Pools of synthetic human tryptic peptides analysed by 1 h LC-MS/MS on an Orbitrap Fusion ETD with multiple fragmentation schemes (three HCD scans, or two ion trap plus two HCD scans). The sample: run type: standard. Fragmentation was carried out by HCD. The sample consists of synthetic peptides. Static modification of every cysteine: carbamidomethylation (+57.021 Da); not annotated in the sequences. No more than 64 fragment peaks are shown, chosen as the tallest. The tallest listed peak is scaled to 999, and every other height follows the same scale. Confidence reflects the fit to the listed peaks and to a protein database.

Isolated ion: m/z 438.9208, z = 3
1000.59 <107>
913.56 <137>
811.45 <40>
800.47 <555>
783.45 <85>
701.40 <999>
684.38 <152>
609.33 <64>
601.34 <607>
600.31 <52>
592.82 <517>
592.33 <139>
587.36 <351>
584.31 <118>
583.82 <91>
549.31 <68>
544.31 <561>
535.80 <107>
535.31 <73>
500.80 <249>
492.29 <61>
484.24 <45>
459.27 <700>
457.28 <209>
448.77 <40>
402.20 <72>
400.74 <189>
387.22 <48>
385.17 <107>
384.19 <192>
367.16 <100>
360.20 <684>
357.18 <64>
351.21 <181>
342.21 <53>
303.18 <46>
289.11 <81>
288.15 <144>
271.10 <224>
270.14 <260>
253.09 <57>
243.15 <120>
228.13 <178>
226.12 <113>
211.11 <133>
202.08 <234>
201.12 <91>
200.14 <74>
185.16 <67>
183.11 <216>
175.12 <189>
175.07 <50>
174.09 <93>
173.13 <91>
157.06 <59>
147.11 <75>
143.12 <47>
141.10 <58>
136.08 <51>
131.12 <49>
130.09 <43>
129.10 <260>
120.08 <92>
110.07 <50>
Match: INSSLVNKVGQR, 99%
Precursor error: -0.7 ppm; Matched intensity: 85%; Bond coverage: 11 of 11
Explained peaks:
175.12  y1
303.18  y2
360.20  y3
459.27  y4
587.36  y5
701.40  y6
351.21  y6²⁺
800.47  y7
400.74  y7²⁺
913.56  y8
457.28  y8²⁺
1000.59  y9
500.80  y9²⁺
544.31  y10²⁺
601.34  y11²⁺
228.13  b2
402.20  b4
684.38  y6-NH3
783.45  y7-NH3
448.77  y8-NH3²⁺
492.29  y9-NH3²⁺
535.31  y10-H2O²⁺
535.80  y10-NH3²⁺
592.33  y11-H2O²⁺
592.82  y11-NH3²⁺
211.11  b2-NH3
384.19  b4-H2O
385.17  b4-NH3
200.14  a2
157.06  int. SS-H2O
173.13  int. SL-CO
174.09  int. NS-CO
175.07  int. SS
183.11  int. SL-H2O
201.12  int. SL
202.08  int. NS
243.15  int. NK
270.14  int. SSL-H2O
271.10  int. NSS-H2O
288.15  int. SSL
289.11  int. NSS
342.21  int. VNK
387.22  int. SSLV